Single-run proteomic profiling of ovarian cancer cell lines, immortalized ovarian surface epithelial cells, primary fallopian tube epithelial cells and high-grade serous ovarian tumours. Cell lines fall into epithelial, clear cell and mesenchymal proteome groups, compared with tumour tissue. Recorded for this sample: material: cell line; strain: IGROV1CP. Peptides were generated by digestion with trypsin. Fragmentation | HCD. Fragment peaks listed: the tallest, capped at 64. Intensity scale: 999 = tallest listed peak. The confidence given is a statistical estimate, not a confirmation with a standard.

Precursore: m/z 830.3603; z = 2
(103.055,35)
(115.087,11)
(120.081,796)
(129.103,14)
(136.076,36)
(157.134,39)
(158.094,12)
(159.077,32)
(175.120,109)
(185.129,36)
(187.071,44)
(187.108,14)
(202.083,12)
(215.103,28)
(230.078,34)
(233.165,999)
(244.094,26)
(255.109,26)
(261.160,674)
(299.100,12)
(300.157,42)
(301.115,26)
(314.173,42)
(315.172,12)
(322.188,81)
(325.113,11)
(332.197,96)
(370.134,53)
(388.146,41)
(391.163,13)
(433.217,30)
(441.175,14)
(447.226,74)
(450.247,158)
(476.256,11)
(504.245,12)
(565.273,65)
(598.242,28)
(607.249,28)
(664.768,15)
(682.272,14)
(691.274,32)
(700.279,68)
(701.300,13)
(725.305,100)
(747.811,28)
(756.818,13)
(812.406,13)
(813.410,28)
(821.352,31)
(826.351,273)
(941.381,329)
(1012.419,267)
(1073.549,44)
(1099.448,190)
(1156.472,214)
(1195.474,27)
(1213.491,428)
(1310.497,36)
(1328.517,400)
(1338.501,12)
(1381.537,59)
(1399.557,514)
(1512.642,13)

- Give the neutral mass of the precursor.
  It comes to 1658.706 Da, via (m/z − 1.00728) × 2.

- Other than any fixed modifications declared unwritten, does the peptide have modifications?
  Yes, specifically carbamidomethylation on C11.

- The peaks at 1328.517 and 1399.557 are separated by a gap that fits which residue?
  Subtraction gives 71.040, which matches the residue mass of alanine (A) (71.037).

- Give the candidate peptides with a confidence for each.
  FLADGGSADTC(cam)DQFR
Chance of being right: 0.99

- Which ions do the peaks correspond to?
  233.17	a2
120.08	imm. F
261.16	b2
1399.56	y13
1213.49	y11
1328.52	y12
941.38	y7
826.35	y6
1012.42	y8
1156.47	y10
1099.45	y9
450.25	y3
175.12	y1
725.31	y5
332.20	b3
322.19	y2
447.23	b4
700.28	y13 2+
565.27	y4
1381.54	y13-H2O
187.07	internal AD
300.16	internal LAD
157.13	internal LA-CO
1310.50	y12-H2O
185.13	internal LA
230.08	internal DGG
691.27	y13-H2O 2+
159.08	internal SA
821.35	precursor-H2O 2+
433.22	y3-NH3
598.24	y11-H2O 2+
607.25	y11 2+
747.81	y14-H2O 2+
1195.47	y11-H2O
244.09	internal DQ
301.12	internal ADGG
664.77	y12 2+
756.82	y14 2+
1512.64	y14
391.16	internal DQF
504.25	b5
202.08	internal GGS
158.09	y1-NH3